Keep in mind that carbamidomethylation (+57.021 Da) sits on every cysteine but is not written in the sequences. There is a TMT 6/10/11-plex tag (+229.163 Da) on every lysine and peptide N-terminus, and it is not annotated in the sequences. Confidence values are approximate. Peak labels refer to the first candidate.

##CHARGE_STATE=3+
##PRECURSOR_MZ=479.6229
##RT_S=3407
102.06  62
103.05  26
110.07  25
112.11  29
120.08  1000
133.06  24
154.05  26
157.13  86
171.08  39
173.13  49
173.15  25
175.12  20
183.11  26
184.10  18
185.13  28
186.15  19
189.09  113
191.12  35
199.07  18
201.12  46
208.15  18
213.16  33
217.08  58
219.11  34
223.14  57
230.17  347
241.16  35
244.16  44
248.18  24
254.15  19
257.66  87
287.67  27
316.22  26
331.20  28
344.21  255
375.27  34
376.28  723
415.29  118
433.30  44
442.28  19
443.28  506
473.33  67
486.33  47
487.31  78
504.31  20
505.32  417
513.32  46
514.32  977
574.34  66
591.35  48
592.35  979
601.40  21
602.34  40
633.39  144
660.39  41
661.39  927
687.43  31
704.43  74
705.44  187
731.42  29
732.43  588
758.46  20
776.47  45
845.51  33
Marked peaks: [(376.28, "y1 +K"), (505.32, "y2 +E"), (592.35, "y3 +S"), (705.44, "y4 +L"), (776.47, "y5 +A"), (344.21, "b1 +N"), (443.28, "b2 +V"), (514.32, "b3 +A"), (661.39, "b4 +F"), (732.43, "b5 +A"), (845.51, "b6 +L"), (487.31, "y2-H2O"), (244.16, "y2-H2O²⁺"), (574.34, "y3-H2O"), (287.67, "y3-H2O²⁺"), (687.43, "y4-H2O"), (758.46, "y5-H2O"), (316.22, "a1"), (415.29, "a2"), (486.33, "a3"), (633.39, "a4"), (704.43, "a5"), (157.13, "internal-AL-CO"), (173.13, "internal-LS-CO"), (183.11, "internal-LS-H2O"), (185.13, "internal-AL"), (189.09, "internal-SE-CO"), (191.12, "internal-AF-CO"), (199.07, "internal-SE-H2O"), (201.12, "internal-LS"), (217.08, "internal-SE"), (219.11, "internal-AF"), (102.06, "Imm-E"), (120.08, "Imm-F"), (230.17, "whole tag")]
Proposed peptide: NVAFALSEK
Confidence: very high, 99%
Calculated monoisotopic mass: 1435.8441 Da
Matched intensity: 90%
Backbone bonds with an ion: 8 of 8
Source protein: Hemoglobin subunit alpha-B (LOC109201896, A0A669EA63)
Species: Oreochromis niloticus
Specificity: one end was not made by the enzyme

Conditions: organism=Oreochromis niloticus niloticus. Sample conditions: fraction: 5. The proteins were cleaved with trypsin. Instrument: Q Exactive; fragmentation: HCD.